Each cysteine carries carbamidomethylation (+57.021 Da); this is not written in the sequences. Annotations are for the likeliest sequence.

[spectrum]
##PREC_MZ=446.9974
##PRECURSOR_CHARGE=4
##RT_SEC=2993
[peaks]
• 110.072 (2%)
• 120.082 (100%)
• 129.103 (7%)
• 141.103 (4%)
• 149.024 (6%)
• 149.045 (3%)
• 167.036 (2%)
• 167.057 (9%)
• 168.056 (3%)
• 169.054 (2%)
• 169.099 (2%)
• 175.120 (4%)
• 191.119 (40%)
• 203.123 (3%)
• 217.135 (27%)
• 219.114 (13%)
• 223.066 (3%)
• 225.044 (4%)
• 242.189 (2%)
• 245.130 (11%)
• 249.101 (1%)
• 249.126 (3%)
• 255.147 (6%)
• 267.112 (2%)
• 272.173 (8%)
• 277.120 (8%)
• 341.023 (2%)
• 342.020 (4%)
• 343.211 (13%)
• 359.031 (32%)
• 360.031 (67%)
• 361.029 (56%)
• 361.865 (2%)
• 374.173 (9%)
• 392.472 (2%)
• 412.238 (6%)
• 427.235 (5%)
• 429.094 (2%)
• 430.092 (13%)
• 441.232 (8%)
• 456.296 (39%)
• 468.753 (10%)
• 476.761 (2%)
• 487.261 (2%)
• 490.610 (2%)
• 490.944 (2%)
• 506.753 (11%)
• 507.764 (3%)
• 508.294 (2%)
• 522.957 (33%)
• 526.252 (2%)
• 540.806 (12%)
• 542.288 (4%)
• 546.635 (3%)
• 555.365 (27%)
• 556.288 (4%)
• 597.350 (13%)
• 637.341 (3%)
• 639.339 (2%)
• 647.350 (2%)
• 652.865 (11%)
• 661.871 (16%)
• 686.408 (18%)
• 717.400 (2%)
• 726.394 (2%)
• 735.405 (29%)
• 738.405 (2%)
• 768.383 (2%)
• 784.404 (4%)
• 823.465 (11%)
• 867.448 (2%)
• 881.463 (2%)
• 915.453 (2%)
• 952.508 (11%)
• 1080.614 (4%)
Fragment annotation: 175.120 y(1), 272.173 y(2), 343.211 y(3), 456.296 y(4), 555.365 y(5), 686.408 y(6), 823.465 y(7), 412.238 y(7) 2+, 952.508 y(8), 476.761 y(8) 2+, 1080.614 y(9), 540.806 y(9) 2+, 597.350 y(10) 2+, 661.871 y(11) 2+, 735.405 y(12) 2+, 490.610 y(12) 3+, 522.957 y(13) 3+, 392.472 y(13) 4+, 546.635 y(14) 3+, 219.114 b(2), 255.147 y(2)-NH3, 652.865 y(11)-H2O 2+, 726.394 y(12)-H2O 2+, 191.119 a(2), 141.103 internal AP-CO, 169.099 internal AP, 217.135 internal PF-CO, 242.189 internal IK, 245.130 internal PF, 249.101 internal EH-H2O, 249.126 internal FE-CO, 267.112 internal EH, 277.120 internal FE, 374.173 internal PFE, 487.261 internal PFEI, 508.294 internal IKEH, 110.072 imm(H), 120.082 imm(F), 490.944 y(12) 3+ 13C
ID: FAPFEIKEHMVLAPR, probability 99%
Mods: none
Formula: C84H129N21O20S
Matched intensity: 63%
Organism: Homo sapiens

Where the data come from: Taxon: Homo sapiens. The protease here was trypsin. Which fragmentation method? HCD.